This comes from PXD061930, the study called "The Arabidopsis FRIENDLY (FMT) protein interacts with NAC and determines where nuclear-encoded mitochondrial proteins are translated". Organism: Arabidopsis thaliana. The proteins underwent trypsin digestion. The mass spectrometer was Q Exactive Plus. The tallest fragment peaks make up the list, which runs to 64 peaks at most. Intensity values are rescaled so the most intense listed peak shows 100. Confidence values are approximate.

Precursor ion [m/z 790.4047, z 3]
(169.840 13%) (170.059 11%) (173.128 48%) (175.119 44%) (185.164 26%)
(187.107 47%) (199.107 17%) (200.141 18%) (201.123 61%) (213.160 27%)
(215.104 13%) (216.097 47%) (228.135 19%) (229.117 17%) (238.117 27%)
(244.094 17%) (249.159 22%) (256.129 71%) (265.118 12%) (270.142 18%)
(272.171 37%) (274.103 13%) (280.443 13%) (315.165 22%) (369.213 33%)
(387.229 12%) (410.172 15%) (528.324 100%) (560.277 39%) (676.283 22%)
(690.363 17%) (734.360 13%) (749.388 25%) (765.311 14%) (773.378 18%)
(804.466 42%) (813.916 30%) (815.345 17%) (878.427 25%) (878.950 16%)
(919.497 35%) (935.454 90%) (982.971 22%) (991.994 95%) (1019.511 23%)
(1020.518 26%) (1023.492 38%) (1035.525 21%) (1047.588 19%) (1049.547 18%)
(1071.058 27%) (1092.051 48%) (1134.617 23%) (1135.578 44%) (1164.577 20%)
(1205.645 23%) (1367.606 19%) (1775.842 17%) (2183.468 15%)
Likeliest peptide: VSSILNEEYEASKDYIPQKR (prob. 99%)
Molecular formula: C104H165N27O36
Mass error: +0.5 ppm
Explained intensity: 60%
Bond coverage: 14 of 19
Identified fragments: internal SI-CO 173.128 | y1+ 175.119 | b2+ 187.107 | internal LN-CO 200.141 | internal SI 201.123 | internal NE-CO 216.097 | internal LN 228.135 | internal NE 244.094 | b3-H2O+ 256.129 | b4-H2O+ 369.213 | b4+ 387.229 | y4+ 528.324 | y12++ 749.388 | y6+ 804.466 | y13++ 813.916 | y14++ 878.427 | y7+ 919.497 | y15++ 935.454 | y16-H2O++ 982.971 | y16++ 991.994 | y8+ 1047.588 | y18++ 1092.051 | y9+ 1134.617 | y19++ 1135.578 | y10+ 1205.645